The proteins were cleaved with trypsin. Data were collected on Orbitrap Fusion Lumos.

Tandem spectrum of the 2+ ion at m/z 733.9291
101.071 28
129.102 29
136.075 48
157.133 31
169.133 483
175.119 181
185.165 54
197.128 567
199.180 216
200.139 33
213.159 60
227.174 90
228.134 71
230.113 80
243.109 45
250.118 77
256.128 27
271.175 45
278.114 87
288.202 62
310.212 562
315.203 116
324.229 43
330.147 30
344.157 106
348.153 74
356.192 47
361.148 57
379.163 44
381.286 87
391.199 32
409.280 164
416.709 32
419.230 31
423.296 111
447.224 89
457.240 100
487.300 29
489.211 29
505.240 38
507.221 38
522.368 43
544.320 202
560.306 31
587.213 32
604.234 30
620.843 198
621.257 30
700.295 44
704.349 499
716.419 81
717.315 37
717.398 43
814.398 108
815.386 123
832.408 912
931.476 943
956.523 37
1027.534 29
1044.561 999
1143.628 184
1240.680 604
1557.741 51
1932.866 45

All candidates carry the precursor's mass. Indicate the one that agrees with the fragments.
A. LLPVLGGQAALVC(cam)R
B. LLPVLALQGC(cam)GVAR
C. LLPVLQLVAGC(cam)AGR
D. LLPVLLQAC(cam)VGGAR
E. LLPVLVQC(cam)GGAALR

It's E: LLPVLVQC(cam)GGAALR. b and y ion matches: 9 for A, 9 for B, 9 for C, 9 for D and 15 for E.

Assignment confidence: very high
Matched peaks: 175.119 -> y(1), 288.202 -> y(2), 487.300 -> y(5), 544.320 -> y(6), 704.349 -> y(7), 832.408 -> y(8), 416.709 -> y(8)++, 931.476 -> y(9), 1044.561 -> y(10), 1143.628 -> y(11), 1240.680 -> y(12), 620.843 -> y(12)++, 227.174 -> b(2), 324.229 -> b(3), 423.296 -> b(4), 271.175 -> y(2)-NH3, 815.386 -> y(8)-NH3, 1027.534 -> y(10)-NH3, 199.180 -> a(2), 169.133 -> internal PV-CO, 185.165 -> internal VL-CO, 197.128 -> internal PV, 200.139 -> internal VQ-CO, 213.159 -> internal VL, 228.134 -> internal VQ, 310.212 -> internal LPV, 409.280 -> internal PVLV, 101.071 -> imm. Q